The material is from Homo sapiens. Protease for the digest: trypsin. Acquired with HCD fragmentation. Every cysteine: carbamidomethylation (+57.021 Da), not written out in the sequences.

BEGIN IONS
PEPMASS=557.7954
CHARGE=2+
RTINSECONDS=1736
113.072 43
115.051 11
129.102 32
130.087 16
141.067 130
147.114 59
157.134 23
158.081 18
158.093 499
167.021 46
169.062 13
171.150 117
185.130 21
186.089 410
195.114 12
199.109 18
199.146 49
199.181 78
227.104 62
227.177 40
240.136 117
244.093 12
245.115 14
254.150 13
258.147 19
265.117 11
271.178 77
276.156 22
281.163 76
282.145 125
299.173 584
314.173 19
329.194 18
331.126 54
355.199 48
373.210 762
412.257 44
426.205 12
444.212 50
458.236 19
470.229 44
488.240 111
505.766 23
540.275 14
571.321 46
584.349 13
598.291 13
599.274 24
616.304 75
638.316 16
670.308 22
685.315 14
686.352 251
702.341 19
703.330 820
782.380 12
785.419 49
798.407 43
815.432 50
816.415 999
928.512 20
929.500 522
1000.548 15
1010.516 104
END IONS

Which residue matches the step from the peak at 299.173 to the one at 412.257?
A difference of 113.084 is observed; it matches leucine or isoleucine (L/I), residue mass 113.084.

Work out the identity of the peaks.
y1 +K at 147.114, y2 +E at 276.156, y3 +P at 373.210, y4 +N[Deamidated] at 488.240, y6 +SQ at 703.330, y7 +L at 816.415, y8 +L at 929.500, b2 +NA at 186.089, b3 +L at 299.173, b4 +L at 412.257, y1-18 at 129.102, y1-17 at 130.087, y2-18 at 258.147, y3-18 at 355.199, y4-18 at 470.229, y5-18 at 598.291, y5-17 at 599.274, y6-18 at 685.315, y7-18 at 798.407, b2-17 at 169.062, b3-18 at 281.163, b3-17 at 282.145, a2 at 158.093, a3 at 271.178, int. AL-28 at 157.134, int. AL at 185.130, int. PE-28 at 199.109, int. LL-28 at 199.181, int. PE at 227.104, int. LL at 227.177, int. QN[Deamidated] at 244.093, int. SQN[Deamidated] at 331.126, int. LSQN[Deamidated] at 444.212

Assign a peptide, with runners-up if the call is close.
NALLSQN[Deamidated]PEK
Conf.: 95%
Lower-ranked matches: none found

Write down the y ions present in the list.
y1, y2, y3, y4, y6, y7 and y8.